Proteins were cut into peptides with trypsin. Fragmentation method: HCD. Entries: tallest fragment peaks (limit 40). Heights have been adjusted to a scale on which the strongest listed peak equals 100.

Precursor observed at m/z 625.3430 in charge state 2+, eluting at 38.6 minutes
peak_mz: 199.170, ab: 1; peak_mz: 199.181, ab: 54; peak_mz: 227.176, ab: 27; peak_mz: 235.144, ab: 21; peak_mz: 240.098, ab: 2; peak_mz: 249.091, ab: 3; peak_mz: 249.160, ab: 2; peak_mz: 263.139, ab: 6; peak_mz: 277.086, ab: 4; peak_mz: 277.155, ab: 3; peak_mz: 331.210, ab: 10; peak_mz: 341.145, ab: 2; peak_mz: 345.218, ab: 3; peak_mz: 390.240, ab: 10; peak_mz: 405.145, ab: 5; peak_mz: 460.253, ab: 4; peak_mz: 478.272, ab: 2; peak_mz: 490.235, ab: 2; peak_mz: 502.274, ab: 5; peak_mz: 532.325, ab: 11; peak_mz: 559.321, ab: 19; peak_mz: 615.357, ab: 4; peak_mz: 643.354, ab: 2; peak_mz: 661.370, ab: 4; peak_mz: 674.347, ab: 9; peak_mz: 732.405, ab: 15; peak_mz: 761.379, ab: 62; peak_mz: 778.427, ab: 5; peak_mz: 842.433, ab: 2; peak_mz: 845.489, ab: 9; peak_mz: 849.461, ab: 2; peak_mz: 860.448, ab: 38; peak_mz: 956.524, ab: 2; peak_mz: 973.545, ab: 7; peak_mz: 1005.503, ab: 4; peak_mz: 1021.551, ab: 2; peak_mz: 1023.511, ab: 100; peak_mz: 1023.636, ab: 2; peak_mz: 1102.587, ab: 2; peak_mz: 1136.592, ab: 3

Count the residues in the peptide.
It has 11 residues.

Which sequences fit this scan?
LIYVSDVEGVR
Probability: 99%

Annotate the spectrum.
331.210 y3; 460.253 y4; 559.321 y5; 674.347 y6; 761.379 y7; 860.448 y8; 1023.511 y9; 1136.592 y10; 227.176 b2; 390.240 b3; 842.433 y8-18; 1005.503 y9-18; 199.181 a2; 235.144 int(YV-28); 249.160 int(IY-28); 263.139 int(YV); 277.155 int(IY)
Probably mixed in: M[+15.9949]EQIAEPFIR [z=2] - 277.086 b2; 405.145 b3; 532.325 y4; 661.370 y5; 732.405 y6; 845.489 y7; 973.545 y8; 1102.587 y9